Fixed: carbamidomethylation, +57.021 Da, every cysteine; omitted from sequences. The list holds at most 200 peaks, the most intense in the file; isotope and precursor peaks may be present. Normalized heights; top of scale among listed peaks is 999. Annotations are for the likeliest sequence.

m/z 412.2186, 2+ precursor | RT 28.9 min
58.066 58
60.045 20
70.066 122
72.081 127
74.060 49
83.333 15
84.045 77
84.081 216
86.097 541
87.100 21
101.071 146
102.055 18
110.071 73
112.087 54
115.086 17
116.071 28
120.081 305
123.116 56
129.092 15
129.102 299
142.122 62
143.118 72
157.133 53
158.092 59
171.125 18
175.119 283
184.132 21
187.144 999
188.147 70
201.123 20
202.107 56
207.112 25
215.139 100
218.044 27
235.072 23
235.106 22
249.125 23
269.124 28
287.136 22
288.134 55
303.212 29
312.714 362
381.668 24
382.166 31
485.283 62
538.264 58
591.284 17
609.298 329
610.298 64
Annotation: 175.119 -> y1+ +R; 538.264 -> y4+ +SFE; 609.298 -> y5+ +A; 215.139 -> b2+ +TL; 158.092 -> y1-NH3+; 287.136 -> y2-NH3+; 591.284 -> y5-H2O+; 74.060 -> a1+; 187.144 -> a2+; 207.112 -> internal SF-CO; 235.106 -> internal SF; 60.045 -> imm. S; 84.045 -> imm. E-H2O; 86.097 -> imm. L/I; 102.055 -> imm. E; 112.087 -> imm. R-NH3; 120.081 -> imm. F; 87.100 -> imm. L/I 13C; 188.147 -> a2+ 13C; 610.298 -> y5+ 13C
Peptide call: TLASFER
Match confidence: fairly high, 85%
Competing matches: none in contention
Error: -1.1 ppm
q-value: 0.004
From protein: Pyrroline-5-carboxylate reductase (proC, A0A1I7MYL4)
Residues: 105-111
Measured neutral mass: 822.423 Da
Order not shown by the fragments: T1-L2, S4-E6

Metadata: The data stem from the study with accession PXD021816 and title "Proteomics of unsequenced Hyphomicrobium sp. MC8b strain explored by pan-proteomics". The sample analysed here came from Hyphomicrobium sp. MC8b. Enzyme: trypsin. The spectra were recorded on Q Exactive HF.